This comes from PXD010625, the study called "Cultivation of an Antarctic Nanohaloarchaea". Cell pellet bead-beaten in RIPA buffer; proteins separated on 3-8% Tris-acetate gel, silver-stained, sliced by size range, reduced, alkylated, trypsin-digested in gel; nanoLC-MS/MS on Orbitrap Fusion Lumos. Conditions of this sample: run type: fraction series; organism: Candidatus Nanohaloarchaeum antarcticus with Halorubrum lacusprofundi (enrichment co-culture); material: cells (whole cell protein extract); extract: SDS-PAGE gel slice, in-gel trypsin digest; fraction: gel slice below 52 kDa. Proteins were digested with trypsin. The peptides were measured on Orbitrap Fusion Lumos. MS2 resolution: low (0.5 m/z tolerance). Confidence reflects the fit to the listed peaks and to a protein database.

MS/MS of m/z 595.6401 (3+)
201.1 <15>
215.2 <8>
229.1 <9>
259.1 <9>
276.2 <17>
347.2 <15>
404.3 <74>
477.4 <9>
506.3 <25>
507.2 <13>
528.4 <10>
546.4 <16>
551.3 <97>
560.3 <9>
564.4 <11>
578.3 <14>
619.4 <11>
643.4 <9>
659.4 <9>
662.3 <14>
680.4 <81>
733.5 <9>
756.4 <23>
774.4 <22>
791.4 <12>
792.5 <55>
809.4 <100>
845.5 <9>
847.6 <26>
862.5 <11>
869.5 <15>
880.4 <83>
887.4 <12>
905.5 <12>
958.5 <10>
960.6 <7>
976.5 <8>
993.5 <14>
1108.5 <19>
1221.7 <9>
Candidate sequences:
#1 LTTTFLDIAEEFGATR | 99%
Formula: C80H125N19O27
Calculated monoisotopic mass: 1783.8992 Da
Precursor mass error: -0.4 ppm
Share of listed intensity explained: 73%
Observed mass: 1783.898 Da
Order not shown by the fragments: L1-T2, T3-F5, T15-R16
Ion assignments: {"y2": 276.2, "y3": 347.2, "y4": 404.3, "y5": 551.3, "y6": 680.4, "y7": 809.4, "y8": 880.4, "y9": 993.5, "y10": 1108.5, "y11": 1221.7, "b2": 215.2, "b5": 564.4, "b7": 792.5, "b8": 905.5, "y2-NH3": 259.1, "y6-H2O": 662.3, "y7-H2O": 791.4, "y8-H2O": 862.5, "b6-H2O": 659.4, "b7-H2O": 774.4, "b9-H2O": 958.5}